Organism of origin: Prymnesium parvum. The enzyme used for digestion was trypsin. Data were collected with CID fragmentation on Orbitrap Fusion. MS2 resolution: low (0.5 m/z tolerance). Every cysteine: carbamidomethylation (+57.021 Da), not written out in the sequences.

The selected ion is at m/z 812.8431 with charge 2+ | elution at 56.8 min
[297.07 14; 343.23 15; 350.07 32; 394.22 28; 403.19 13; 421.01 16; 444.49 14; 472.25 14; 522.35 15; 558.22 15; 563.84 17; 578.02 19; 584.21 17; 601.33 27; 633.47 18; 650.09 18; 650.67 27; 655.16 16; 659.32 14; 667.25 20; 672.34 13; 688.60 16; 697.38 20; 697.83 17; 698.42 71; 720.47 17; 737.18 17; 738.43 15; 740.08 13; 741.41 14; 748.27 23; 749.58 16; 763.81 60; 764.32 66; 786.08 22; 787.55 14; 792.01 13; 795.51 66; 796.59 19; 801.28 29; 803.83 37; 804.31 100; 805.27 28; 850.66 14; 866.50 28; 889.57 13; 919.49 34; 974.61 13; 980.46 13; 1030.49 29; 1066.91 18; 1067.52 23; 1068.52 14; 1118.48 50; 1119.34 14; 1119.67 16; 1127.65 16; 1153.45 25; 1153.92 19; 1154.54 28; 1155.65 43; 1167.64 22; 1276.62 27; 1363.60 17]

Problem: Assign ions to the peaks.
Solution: 394.22 is b3, 403.19 is y7(2+), 584.21 is y5-17, 601.33 is y5, 697.83 is y12(2+), 748.27 is y6, 804.31 is p-18(2+), 919.49 is y8, 1030.49 is y9-17, 1118.48 is y10, 1119.34 is y10 M+1, 1363.60 is b12

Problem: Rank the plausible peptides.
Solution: DDYLAQNGFSDHDK (confidence 99%)

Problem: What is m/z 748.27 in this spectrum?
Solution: The ion observed at m/z 748.27 is y6. It represents the last 6 residues (FSDHDK), charge 1+.